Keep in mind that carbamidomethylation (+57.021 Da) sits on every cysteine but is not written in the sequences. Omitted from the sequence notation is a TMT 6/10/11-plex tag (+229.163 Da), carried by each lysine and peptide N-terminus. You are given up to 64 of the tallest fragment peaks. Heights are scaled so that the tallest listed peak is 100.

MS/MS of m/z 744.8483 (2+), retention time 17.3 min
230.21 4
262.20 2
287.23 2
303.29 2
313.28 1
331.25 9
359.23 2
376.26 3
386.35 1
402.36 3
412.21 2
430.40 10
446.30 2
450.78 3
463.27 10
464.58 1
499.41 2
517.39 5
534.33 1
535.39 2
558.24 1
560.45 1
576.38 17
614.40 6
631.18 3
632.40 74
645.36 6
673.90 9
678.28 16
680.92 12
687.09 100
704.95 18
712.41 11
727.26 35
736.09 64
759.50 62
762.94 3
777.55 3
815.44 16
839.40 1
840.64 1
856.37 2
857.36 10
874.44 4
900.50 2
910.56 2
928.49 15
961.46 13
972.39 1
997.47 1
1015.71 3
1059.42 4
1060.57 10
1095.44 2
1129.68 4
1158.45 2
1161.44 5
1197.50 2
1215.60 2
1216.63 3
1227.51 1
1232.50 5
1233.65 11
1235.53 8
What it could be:
1) TVSDNS[+79.9663]LSNSR - 99%
Mods: phosphorylation on S6
Chemical formula: C53[13C]4H99N17[15N]O26P
Precursor mass error: +0.0 ppm
Share of listed intensity explained: 56%
From protein: Formin-binding protein 1 (FNBP1, Q96RU3)
Protein's organism: Homo sapiens
Order not shown by the fragments: N5-S6, S10-R11
Peaks accounted for:
230.21 4 ?
262.20 2 y2
287.23 2 ?
303.29 2 a1
313.28 1 ?
331.25 9 b1
359.23 2 ?
376.26 3 y3
386.35 1 ?
402.36 3 a2
412.21 2 ?
430.40 10 b2
446.30 2 ?
450.78 3 ?
463.27 10 y4
464.58 1 ?
499.41 2 b3-H2O
517.39 5 b3
534.33 1 ?
535.39 2 ?
558.24 1 ?
560.45 1 ?
576.38 17 y5
614.40 6 b4-H2O
631.18 3 ?
632.40 74 b4
645.36 6 y6-H3PO4
673.90 9 ?
678.28 16 ?
680.92 12 ?
687.09 100 ?
704.95 18 ?
712.41 11 ?
727.26 35 ?
736.09 64 precursor-H2O++
759.50 62 y7-H3PO4
762.94 3 ?
777.55 3 ?
815.44 16 b6-H3PO4
839.40 1 y7-H2O
840.64 1 ?
856.37 2 ?
857.36 10 y7
874.44 4 y8-H3PO4
900.50 2 ?
910.56 2 ?
928.49 15 b7-H3PO4
961.46 13 y9-H3PO4
972.39 1 ?
997.47 1 ?
1015.71 3 b8-H3PO4
1059.42 4 y9
1060.57 10 y10-H3PO4
1095.44 2 b8-H2O
1129.68 4 b9-H3PO4
1158.45 2 ?
1161.44 5 ?
1197.50 2 ?
1215.60 2 ?
1216.63 3 b10-H3PO4
1227.51 1 ?
1232.50 5 ?
1233.65 11 ?
1235.53 8 ?

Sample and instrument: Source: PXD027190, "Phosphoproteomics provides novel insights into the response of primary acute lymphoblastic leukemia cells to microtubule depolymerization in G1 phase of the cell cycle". The origin of the sample is Homo sapiens. Sample details: strain: ALL-5 primary acute lymphoblastic leukemia cells; material: cells (G1 phase, elutriated); health: acute lymphoblastic leukemia; medium: Iscove's Modified Dulbecco's Medium with supplements; extract: phosphopeptide enriched (TiO2 and Fe-NTA). The protein sample was treated with trypsin for digestion. The mass spectrometer was Orbitrap Fusion Lumos. Fragment m/z values are accurate only to about 0.5.